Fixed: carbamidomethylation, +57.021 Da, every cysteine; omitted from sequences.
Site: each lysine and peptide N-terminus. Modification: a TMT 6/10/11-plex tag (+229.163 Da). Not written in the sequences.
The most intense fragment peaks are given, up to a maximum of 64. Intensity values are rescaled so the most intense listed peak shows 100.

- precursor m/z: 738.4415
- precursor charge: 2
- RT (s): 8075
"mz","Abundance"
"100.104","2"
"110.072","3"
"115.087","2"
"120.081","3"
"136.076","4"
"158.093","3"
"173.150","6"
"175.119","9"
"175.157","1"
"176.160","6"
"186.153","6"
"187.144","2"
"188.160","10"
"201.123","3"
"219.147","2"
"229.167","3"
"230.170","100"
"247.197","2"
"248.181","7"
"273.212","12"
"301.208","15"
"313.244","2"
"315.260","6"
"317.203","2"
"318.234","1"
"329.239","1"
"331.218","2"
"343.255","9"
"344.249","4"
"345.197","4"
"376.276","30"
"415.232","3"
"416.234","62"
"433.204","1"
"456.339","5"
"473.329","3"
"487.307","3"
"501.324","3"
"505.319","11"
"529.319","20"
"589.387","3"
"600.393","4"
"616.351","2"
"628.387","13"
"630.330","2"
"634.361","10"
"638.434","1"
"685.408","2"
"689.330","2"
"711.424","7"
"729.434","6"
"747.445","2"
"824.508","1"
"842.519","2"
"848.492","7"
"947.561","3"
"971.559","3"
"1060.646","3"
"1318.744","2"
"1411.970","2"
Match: ADLVTIEEK
Certainty: 99%
Modified residues: only the fixed ones
Elemental formula: C60[13C]8H116N12[15N]2O21
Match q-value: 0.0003
Protein match: CbbX (cbbx, Q4G379)
Location: 271-279
Observed mass: 1474.868 Da
Identified fragments: cleaved tag (230.170); b2 (416.234); y1 (376.276); b3 (529.319); b1 (301.208); b4 (628.387); a1 (273.212); y2 (505.319); y3 (634.361); b5-H2O (711.424); y5 (848.492); b5 (729.434); a4 (600.393); b7 (971.559); VT internal (201.123); y6 (947.561); y2-H2O (487.307); a3 (501.324); y7 (1060.646); y4 (747.445); b6 (842.519); y3-H2O (616.351); b6-H2O (824.508)

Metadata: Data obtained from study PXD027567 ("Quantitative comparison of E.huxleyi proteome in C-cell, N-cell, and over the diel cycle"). The sample analysed here came from Emiliania huxleyi. The peptides result from digestion with trypsin. Instrument used: Q Exactive HF. Fragmentation used: HCD.